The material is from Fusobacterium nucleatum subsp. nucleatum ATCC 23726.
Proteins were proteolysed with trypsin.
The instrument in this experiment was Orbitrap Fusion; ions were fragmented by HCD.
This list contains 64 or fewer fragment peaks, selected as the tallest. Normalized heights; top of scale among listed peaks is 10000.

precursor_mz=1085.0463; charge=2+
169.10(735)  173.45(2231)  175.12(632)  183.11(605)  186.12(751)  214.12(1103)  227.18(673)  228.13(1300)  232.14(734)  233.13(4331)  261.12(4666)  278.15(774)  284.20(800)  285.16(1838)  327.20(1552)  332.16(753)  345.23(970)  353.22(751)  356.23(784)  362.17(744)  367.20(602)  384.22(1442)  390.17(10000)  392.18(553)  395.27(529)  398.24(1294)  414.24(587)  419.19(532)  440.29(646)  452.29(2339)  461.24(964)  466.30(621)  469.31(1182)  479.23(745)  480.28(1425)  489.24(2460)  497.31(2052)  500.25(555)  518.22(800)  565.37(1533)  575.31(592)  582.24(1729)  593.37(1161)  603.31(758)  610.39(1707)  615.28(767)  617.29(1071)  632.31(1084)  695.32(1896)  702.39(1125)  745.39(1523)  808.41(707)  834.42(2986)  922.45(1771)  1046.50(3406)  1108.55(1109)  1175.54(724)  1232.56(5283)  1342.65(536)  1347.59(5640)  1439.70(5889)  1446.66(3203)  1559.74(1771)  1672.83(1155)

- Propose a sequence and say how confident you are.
  AGIPYEVPAYSVNIICGSGMK
Confidence: very strong
Runners-up: none

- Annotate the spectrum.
  261.12: y2-NH3
278.15: y2
327.20: int. VNI
332.16: int. PAY
390.17: int. PYE
392.18: int. YEV
414.24: int. SVNI
419.19: int. PAYS
440.29: int. VNII
479.23: y5
489.24: int. PYEV
582.24: y6
632.31: int. PAYSVN
695.32: y7
808.41: y8
834.42: y16^2+
922.45: y9
1108.55: y11
1342.65: y13
1439.70: y14

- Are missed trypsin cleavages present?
  No.

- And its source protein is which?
  Acetyl-CoA C-acetyltransferase (atoB, D5RE94), residues 73 to 93.

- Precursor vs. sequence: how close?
  Calculation gives m/z 1085.0396, hence an error of +6.2 ppm.

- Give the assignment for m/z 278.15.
  m/z 278.15 corresponds to y2, i.e. the last 2 residues (MK), charge 1+.